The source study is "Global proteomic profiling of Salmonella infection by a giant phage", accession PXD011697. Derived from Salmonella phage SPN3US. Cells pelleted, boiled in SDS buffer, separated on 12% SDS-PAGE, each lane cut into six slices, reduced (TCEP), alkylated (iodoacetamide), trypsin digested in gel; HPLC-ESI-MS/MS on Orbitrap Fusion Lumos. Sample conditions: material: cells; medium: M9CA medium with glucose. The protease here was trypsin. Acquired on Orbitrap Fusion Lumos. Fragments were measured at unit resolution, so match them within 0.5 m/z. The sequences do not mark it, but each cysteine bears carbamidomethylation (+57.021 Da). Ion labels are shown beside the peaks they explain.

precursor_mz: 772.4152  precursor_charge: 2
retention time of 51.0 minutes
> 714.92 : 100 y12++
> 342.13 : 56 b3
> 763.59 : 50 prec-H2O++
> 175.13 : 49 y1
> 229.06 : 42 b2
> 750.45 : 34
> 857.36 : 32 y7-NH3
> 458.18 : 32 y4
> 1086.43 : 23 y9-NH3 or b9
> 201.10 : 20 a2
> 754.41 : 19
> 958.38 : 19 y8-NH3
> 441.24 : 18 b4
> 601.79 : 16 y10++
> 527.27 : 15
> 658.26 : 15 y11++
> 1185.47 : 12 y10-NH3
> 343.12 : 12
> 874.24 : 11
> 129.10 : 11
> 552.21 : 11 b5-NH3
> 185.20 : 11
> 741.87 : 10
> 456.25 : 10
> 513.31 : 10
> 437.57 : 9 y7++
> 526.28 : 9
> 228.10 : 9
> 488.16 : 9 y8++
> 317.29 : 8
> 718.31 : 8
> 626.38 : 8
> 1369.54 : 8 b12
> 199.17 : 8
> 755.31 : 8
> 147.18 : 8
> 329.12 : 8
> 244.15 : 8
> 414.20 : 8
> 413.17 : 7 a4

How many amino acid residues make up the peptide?
The peptide is 13 residues long.

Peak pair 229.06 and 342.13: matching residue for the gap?
Difference 113.07, in line with leucine or isoleucine (L/I) (residue mass 113.08).

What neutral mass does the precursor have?
The expression (m/z − 1.00728) × 2 evaluates to 1542.816 Da.

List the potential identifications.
{"DLIVQTPYRPGER": "99%"}

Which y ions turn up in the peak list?
y1, y4, y7, y8, y10, y11 and y12.

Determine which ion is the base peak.
It is y12++ at m/z 714.92: the last 12 residues (LIVQTPYRPGER), charge 2+.

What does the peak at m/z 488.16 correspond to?
At m/z 488.16: y8++, corresponding to the last 8 residues (TPYRPGER), charge 2+.